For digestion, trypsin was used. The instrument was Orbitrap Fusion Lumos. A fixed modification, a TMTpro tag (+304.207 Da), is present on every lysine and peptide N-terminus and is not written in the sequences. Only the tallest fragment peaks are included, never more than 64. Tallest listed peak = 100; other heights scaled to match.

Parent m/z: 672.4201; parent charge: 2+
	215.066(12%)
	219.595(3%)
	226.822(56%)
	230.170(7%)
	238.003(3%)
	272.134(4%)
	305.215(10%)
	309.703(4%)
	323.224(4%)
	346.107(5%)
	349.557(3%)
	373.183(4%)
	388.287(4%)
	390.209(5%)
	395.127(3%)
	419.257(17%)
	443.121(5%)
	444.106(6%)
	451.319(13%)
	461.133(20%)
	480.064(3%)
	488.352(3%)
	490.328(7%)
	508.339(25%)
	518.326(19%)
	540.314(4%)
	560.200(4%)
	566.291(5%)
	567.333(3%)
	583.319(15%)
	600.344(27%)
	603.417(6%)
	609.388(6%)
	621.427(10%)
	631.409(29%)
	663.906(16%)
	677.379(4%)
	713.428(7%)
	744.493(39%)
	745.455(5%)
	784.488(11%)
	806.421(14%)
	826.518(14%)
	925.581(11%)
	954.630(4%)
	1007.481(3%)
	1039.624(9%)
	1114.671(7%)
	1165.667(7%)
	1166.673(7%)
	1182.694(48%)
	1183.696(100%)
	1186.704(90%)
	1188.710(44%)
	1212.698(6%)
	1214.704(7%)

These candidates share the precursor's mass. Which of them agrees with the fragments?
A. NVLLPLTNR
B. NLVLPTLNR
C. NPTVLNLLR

A, which is NVLLPLTNR.

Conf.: high
Labelled peaks: 744.493 b4; 631.409 b3; 600.344 y5; 518.326 b2; 419.257 b1; 663.906 precursor-NH3^2; 583.319 y5-NH3; 826.518 y7; 925.581 y8; 305.215 whole tag; 713.428 y6; 490.328 a2; 603.417 a3; 390.209 y3; 954.630 b6; 272.134 y2-NH3; 373.183 y3-NH3